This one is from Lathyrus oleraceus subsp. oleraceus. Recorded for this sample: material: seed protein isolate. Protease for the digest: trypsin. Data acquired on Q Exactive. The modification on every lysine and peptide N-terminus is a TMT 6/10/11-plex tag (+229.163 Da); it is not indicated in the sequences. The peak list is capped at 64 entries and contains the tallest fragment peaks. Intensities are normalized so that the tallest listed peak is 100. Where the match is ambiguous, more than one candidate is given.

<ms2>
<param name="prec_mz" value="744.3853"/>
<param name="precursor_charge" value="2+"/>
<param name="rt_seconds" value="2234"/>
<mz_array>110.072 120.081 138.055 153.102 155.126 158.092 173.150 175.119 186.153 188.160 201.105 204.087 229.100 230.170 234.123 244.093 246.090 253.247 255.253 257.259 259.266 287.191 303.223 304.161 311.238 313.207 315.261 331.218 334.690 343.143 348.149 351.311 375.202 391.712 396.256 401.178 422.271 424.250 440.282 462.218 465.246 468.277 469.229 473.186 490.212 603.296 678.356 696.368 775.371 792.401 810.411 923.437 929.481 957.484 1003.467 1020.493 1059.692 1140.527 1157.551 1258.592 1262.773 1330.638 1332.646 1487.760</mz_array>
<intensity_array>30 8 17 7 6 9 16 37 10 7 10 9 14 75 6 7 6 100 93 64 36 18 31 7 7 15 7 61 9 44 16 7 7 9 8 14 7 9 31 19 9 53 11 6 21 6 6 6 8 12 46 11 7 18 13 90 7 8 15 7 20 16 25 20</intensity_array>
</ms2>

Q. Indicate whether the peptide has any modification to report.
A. Negative.

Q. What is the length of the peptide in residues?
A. Its length is 10 residues.

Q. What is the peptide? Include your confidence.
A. THPMNFLNER
Probability: 0.99

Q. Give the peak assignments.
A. immonium H = 110.07 | immonium F = 120.08 | y1-17 = 158.09 | y1 = 175.12 | internal PM-28 = 201.11 | internal PM = 229.10 | whole tag = 230.17 | internal NE = 244.09 | internal MN = 246.09 | a1 = 303.22 | y2 = 304.16 | b1 = 331.22 | internal PMN = 343.14 | internal NFL = 375.20 | y3-17 = 401.18 | a2 = 440.28 | y7^2 = 462.22 | b2 = 468.28 | internal PMNF = 490.21 | internal PMNFL = 603.30 | y5 = 678.36 | b4 = 696.37 | y6-17 = 775.37 | y6 = 792.40 | b5 = 810.41 | y7 = 923.44 | a6 = 929.48 | b6 = 957.48 | y8-17 = 1003.47 | y8 = 1020.49 | y9-17 = 1140.53 | y9 = 1157.55 | p = 1487.76

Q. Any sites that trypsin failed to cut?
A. There are none.

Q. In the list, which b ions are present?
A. b1, b2, b4, b5 and b6.

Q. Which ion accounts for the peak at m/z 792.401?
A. The ion y6 gives the peak at m/z 792.401; it corresponds to the last 6 residues (NFLNER), charge 1+.